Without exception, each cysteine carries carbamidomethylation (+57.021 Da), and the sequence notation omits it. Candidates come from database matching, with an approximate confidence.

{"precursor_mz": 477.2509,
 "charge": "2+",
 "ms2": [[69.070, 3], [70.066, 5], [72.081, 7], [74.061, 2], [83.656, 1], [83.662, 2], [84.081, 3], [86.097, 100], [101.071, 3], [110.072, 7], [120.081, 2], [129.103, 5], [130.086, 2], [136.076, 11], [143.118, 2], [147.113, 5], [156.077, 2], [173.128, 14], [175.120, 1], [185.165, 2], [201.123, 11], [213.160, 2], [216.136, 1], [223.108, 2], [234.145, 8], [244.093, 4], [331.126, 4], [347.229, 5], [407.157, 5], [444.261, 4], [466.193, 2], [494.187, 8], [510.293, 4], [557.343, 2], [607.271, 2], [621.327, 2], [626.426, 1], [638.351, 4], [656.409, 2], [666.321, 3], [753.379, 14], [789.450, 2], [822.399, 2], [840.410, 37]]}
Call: ISDQYISK 99%
Molecular formula: C42H68N10O15; Error: +0.7 ppm; Bonds covered: 7 of 7; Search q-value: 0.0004; Neutral mass: 952.487 Da
Ion assignments: K-NH3 immonium 84.081; L/I immonium 86.097; Q immonium 101.071; y(1)-H2O 129.103; y(1)-NH3 130.086; Y immonium 136.076; y(1) 147.113; a(2) 173.128; b(2) 201.123; y(2)-H2O 216.136; y(2) 234.145; internal DQ 244.093; internal SDQ 331.126; y(3) 347.229; internal DQY 407.157; internal SDQY 494.187; y(4) 510.293; b(5) 607.271; y(5)-NH3 621.327; y(5) 638.351; y(6) 753.379; y(7)-H2O 822.399; y(7) 840.410

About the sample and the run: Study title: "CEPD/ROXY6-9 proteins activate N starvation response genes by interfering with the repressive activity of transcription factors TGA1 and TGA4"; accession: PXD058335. Sampled organism(s): Arabidopsis thaliana. Recorded for this sample: strain: Col-0; material: root; treatment: biotin 150 µM, 1 h; extract: streptavidin pull-down of biotinylated proteins. The proteins underwent trypsin digestion. The experiment used Q Exactive HF as its mass spectrometer. These are deconvoluted peaks, so an ion of higher charge, the precursor included, can appear at its 1+ m/z.